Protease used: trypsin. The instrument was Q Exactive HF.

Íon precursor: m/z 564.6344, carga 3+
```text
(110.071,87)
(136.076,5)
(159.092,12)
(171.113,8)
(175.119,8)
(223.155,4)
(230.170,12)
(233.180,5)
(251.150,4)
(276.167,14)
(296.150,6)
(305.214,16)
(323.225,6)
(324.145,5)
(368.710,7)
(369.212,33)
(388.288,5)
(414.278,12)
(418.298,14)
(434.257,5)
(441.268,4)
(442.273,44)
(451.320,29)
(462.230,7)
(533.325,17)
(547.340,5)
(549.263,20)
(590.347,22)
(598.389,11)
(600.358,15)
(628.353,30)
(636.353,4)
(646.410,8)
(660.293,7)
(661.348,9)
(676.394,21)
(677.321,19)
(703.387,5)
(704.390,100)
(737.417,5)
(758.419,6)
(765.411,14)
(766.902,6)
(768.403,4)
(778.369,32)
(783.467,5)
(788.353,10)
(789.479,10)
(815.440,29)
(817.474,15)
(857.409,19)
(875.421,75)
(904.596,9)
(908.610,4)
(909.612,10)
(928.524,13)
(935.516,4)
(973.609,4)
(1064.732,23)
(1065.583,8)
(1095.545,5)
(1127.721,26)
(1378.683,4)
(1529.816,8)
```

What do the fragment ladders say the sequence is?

The precursor, m/z 564.6344 with charge state 3+, has neutral mass 1690.881 Da.

The y series is read from the C-terminus and starts from water plus a proton (19.018):
y1 175.119: +156.101 = R
y2 276.167: +101.048 = T
y 462.230: +186.063 = a gap consistent with W, or A + D, or E + G
y 549.263: +87.033 = S
y 677.321: +128.058 = Q
y 778.369: +101.048 = T
y 875.421: +97.052 = P
What remains between the final y ion and the whole peptide (MH+)? 816.47 = unidentified residues

The b ladder begins at 1.007 (a proton) and is read from the N-terminus:
b1 418.298: +417.291 = L/I with the terminal +304.21
b2 533.325: +115.027 = D
b3 590.347: +57.022 = G
b4 704.390: +114.043 = N
b5 817.474: +113.084 = L/I

Putting the steps together: [TMTpro]-LDGNLPTQS[186.063]TR. This is not a full sequence. Leu and Ile weigh the same, so both are written L.

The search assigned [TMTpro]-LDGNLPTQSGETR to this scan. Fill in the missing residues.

The gap of 186.063 is GE, calculated 186.064.
Whole peptide: calculated 1690.881 Da, measured 1690.881.

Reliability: near certain
Fragment annotation: 175.119 (y1), 276.167 (y2), 462.230 (y4), 549.263 (y5), 677.321 (y6), 778.369 (y7), 875.421 (y8), 418.298 (b1), 533.325 (b2), 590.347 (b3), 704.390 (b4), 817.474 (b5), 660.293 (y6-NH3), 857.409 (y8-H2O), 676.394 (a4), 789.479 (a5), 305.214 (whole tag)